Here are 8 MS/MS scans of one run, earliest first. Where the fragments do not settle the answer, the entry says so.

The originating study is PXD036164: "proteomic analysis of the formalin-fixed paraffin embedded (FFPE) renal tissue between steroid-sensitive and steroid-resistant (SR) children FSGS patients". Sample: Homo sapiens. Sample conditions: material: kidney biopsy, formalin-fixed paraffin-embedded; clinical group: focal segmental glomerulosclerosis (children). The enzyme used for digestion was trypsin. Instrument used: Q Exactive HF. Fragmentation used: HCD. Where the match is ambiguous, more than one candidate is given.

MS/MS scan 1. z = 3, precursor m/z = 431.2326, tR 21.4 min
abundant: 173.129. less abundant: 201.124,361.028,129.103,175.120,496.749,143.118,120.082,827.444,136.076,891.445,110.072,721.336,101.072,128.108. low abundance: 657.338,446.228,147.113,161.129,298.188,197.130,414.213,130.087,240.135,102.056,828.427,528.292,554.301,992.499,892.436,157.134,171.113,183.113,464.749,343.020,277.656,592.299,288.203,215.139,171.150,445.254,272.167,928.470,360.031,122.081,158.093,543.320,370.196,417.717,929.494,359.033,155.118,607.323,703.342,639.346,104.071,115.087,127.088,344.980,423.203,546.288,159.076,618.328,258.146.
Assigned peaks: -
Sequence: no peptide assigned

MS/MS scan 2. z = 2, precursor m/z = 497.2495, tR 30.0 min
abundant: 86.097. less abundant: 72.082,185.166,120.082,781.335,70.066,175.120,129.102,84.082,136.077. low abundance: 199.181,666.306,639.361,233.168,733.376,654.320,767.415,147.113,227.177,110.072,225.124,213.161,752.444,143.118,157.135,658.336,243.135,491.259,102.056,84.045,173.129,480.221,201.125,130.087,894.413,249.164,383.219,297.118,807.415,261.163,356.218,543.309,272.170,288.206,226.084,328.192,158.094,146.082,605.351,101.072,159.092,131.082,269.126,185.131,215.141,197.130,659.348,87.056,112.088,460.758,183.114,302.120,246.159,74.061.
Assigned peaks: 175.12 y1 +R, 666.31 y4 +W[Dioxidation]IC[Carbamidomethyl], 781.34 y5 +D, 894.41 y6 +L, 213.16 b2 +VL, 328.19 b3 +D, 659.35 b5 +W[Dioxidation]I, 158.09 y1-17, 185.17 a2, 72.08 imm V, 86.10 imm L/I, 112.09 imm R-17, 159.09 imm W
Sequence: VLDW[Dioxidation]IC[Carbamidomethyl]R
Confidence in the match: 0.55

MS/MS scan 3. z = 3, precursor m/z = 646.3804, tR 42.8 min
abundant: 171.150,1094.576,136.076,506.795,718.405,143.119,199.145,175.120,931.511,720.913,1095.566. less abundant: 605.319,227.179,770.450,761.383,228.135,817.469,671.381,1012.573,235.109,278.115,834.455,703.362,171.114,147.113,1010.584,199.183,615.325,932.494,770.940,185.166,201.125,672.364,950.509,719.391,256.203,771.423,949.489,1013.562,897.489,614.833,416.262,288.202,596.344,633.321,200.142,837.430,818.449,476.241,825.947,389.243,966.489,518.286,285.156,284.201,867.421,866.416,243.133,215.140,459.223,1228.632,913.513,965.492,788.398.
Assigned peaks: 175.12 y1 +R, 288.20 y2 +I, 416.26 y3 +Q, 1012.57 y8, 506.80 y8^2, 1228.63 y10 +TD, 614.83 y10^2, 671.38 y11^2 +I, 720.91 y12^2 +V, 770.45 y13^2 +V, 834.46 y14^2 +Q, 171.11 b2 +LG, 825.95 y14-17^2, 143.12 a2, 285.16 internal-GVQ
Sequence: LGVQVVITDPEK[Methyl]LDQIR
Confidence in the match: 0.60
Alternative assignments: LGVQVVITDPE[Methyl]KLDQIR, 0.15; LGVQVVITDPEKLD[Methyl]QIR, 0.15
Localization is not certain.
Species: Homo sapiens

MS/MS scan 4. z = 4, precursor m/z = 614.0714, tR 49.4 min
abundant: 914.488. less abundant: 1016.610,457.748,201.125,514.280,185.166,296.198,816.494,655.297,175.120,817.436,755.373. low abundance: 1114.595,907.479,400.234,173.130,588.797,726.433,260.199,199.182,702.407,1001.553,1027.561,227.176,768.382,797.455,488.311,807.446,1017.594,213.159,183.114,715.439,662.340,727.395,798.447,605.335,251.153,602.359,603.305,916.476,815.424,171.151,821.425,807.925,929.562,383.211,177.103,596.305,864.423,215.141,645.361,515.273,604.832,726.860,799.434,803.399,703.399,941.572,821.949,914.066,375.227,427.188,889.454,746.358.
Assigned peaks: 175.12 y1 +R, 400.23 y3 +PQ, 514.28 y4 +N, 726.43 y6 +LV, 797.46 y7 +A, 1001.55 y9 +GF, 251.15 b2 +HL, 907.48 b8, 588.80 b11^2 +PGD, 662.34 b12^2 +F, 726.86 b13^2 +Q[Deamidated], 755.37 b14^2 +G, 864.42 b16^2 +FA, 383.21 y3-17, 596.31 y5-17, 889.45 b8-18, 746.36 b14-18^2
Sequence: HLISTHFAPGDFQ[Deamidated]GFALVNPQR
Confidence in the match: 0.98
Molecular formula: C113H165N31O31
Precursor mass error: +11.3 ppm
Intensity explained: 22%
Species: Homo sapiens
Order taken from the database: H1-L2, I3-A8, P9-D11, L17-V18, P20-Q21

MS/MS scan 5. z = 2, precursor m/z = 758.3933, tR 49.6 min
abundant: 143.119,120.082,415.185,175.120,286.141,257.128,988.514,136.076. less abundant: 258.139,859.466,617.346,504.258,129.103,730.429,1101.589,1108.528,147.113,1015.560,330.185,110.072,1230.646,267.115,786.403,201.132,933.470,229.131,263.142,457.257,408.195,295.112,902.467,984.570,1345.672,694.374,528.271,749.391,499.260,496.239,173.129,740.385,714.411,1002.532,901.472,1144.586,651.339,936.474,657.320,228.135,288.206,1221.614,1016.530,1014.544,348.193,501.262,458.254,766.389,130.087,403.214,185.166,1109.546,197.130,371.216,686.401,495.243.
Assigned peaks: 175.12 y1 +R, 403.21 y3 +NN, 504.26 y4 +T, 617.35 y5 +L, 730.43 y6 +L, 859.47 y7 +E, 988.51 y8 +E, 1101.59 y9 +L, 1230.65 y10 +E, 1345.67 y11 +D, 286.14 b2 +[Carbamidomethyl]-LD, 415.19 b3 +E, 528.27 b4 +L, 657.32 b5 +E, 143.12 a1, 749.39 precursor-18^2
Sequence: [Carbamidomethyl]-LDELEELLTNNR
Confidence in the match: 0.85
Molecular formula: C63H106N18O25
Precursor mass error: +9.5 ppm
Intensity explained: 38%
Species: Homo sapiens
Order taken from the database: none

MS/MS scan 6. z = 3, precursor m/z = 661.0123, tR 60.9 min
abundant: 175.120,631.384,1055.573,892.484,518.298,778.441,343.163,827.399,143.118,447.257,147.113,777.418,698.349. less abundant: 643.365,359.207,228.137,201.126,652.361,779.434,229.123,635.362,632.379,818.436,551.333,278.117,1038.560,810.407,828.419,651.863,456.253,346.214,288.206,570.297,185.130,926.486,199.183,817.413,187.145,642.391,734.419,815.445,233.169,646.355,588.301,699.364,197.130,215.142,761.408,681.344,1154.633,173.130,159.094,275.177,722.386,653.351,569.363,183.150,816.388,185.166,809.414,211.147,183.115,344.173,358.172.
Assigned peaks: 147.11 y1 +K, 275.18 y3 +GA, 346.21 y4 +A, 447.26 y5 +T, 518.30 y6 +A, 631.38 y7 +L, 778.44 y8 +F, 892.48 y9 +N, 1055.57 y10 +Y, 1154.63 y11 +V, 228.14 b2 +AK[Formyl], 343.16 b3 +D, 456.25 b4 +I, 570.30 b5 +N, 698.35 b6 +Q, 827.40 b7 +E, 201.13 y2-17, 761.41 y8-17, 809.41 b14-18^2
Sequence: AK[Formyl]DINQEVYNFLATAGAK
Confidence in the match: 0.50
Alternative assignments: [Formyl]-AKDINQEVYNFLATAGAK, 0.40
Localization is not certain.
Species: Homo sapiens

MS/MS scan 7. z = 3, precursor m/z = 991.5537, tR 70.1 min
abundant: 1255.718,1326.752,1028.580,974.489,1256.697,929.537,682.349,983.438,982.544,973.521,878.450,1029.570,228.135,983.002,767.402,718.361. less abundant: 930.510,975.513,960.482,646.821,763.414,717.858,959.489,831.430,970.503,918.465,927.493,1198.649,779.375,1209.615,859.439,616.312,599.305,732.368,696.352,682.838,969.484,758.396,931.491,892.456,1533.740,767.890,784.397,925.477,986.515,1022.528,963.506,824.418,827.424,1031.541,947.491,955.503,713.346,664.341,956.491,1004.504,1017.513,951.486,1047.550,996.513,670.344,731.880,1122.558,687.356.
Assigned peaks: 929.54 y9, 1028.58 y10 +V, 1255.72 y13 +GGL, 1326.75 y14 +A, 228.14 b3 +VAG, 616.31 b6 +M[Oxidation]LQ, 646.82 b12^2, 696.35 b13^2 +V, 731.88 b14^2 +A, 767.40 b15^2 +A, 859.44 b17^2 +IA, 687.36 b13-18^2, 758.40 b15-18^2
Sequence: VAGM[Oxidation]LQSFQGK[Methyl]DVAAIAGGLVDAEALVALK
Confidence in the match: 0.30
Alternative assignments: VAGM[Oxidation]LQSFQGKD[Methyl]VAAIAGGLVDAEALVALK, 0.05
Localization is not certain.

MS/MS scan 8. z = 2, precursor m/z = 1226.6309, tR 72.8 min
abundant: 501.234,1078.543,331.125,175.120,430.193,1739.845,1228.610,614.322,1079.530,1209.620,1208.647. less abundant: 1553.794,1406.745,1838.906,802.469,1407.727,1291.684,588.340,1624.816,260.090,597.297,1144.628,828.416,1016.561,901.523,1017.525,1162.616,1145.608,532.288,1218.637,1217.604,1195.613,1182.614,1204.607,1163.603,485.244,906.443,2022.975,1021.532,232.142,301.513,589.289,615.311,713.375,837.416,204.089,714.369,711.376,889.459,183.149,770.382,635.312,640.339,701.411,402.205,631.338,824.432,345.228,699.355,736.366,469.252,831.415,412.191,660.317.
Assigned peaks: 175.12 y1 +R, 232.14 y2 +G, 345.23 y3 +L, 588.34 y6 +GSV, 802.47 y8 +TL, 1016.56 y10 +DV, 1144.63 y11 +Q, 1291.68 y12 +F, 1406.75 y13 +D, 1553.79 y14 +F, 1624.82 y15 +A, 1739.85 y16 +D, 1838.91 y17 +V, 260.09 b2 +[Carbamidomethyl]-SD, 331.13 b3 +A, 430.19 b4 +V, 501.23 b5 +A, 614.32 b6 +L, 713.38 b7 +V, 828.42 b8 +D, 1145.61 y22-18^2, 1217.60 precursor-18^2
Sequence: [Carbamidomethyl]-SDAVALVDAFDFQDVTLGSVLGR
Confidence in the match: 0.65
Alternative assignments: SD[Carbamidomethyl]AVALVDAFDFQDVTLGSVLGR, 0.05
Localization is not certain.